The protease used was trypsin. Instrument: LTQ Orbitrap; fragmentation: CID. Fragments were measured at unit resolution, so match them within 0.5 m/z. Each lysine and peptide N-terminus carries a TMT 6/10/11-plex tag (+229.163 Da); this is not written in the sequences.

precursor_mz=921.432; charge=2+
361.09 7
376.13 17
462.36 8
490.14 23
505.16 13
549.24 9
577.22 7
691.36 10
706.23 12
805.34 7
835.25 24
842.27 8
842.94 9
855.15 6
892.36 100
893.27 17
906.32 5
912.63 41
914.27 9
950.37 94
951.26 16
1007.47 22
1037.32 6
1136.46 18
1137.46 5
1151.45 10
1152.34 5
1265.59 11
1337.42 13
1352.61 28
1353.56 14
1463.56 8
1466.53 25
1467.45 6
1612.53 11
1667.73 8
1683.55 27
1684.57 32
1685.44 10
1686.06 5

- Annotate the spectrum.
  y1 +K = 376.13, y2 +E = 505.16, y3 +W = 691.36, y4 +N = 805.34, y5 +S = 892.36, y6 +D = 1007.47, y7 +E = 1136.46, y8 +E = 1265.59, y9 +S = 1352.61, b1 +M = 361.09, b2 +E = 490.14, b3 +S = 577.22, b4 +E = 706.23, b5 +E = 835.25, b6 +D = 950.37, b7 +S = 1037.32, b8 +N = 1151.45, b9 +W = 1337.42, b10 +E = 1466.53, y10-18 = 1463.56, a3 = 549.24, precursor-18^2 = 912.63, y5 13C = 893.27, b6 13C = 951.26, y7 13C = 1137.46, b8 13C = 1152.34, y9 13C = 1353.56, b10 13C = 1467.45

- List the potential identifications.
  MESEEDSNWEK, probability 99%